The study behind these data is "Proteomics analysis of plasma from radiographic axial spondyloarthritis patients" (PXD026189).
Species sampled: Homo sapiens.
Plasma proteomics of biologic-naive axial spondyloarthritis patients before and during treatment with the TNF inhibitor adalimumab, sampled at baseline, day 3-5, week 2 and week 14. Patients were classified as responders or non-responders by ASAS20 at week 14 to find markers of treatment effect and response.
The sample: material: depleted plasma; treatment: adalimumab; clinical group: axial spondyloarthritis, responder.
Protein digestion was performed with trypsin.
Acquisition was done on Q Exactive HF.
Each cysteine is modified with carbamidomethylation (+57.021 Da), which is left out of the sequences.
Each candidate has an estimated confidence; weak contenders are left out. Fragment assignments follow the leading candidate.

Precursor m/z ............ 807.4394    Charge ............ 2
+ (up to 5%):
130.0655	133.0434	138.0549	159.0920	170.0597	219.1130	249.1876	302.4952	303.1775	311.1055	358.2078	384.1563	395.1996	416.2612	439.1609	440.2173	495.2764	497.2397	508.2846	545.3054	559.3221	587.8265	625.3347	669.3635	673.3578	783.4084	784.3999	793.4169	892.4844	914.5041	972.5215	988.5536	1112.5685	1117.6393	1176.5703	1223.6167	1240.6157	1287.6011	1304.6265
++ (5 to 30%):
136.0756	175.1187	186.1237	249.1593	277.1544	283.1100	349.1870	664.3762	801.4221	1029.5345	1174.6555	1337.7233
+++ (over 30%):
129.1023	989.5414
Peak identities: y1 (175.1187), y4 (508.2846), y6 (664.3762), y7 (793.4169), y8 (892.4844), y9 (989.5414), y9²⁺ (495.2764), y10 (1117.6393), y10²⁺ (559.3221), y11 (1174.6555), y11²⁺ (587.8265), y12 (1337.7233), y12²⁺ (669.3635), b2 (277.1544), b3 (440.2173), b4 (497.2397), b5 (625.3347), y9-NH3 (972.5215), a2 (249.1593), int(GK) (186.1237), int(YGK) (349.1870), immonium Y (136.0756)
First choice: YIYGKPVQ[Deamidated]GVAYVR
Est. probability: 99%
PTMs: deamidation on Q8
Formula: C77H116N18O20
Error: +1.8 ppm
Explained intensity: 68%
Bond coverage: 9 of 13
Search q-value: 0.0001
Measured neutral mass: 1612.864 Da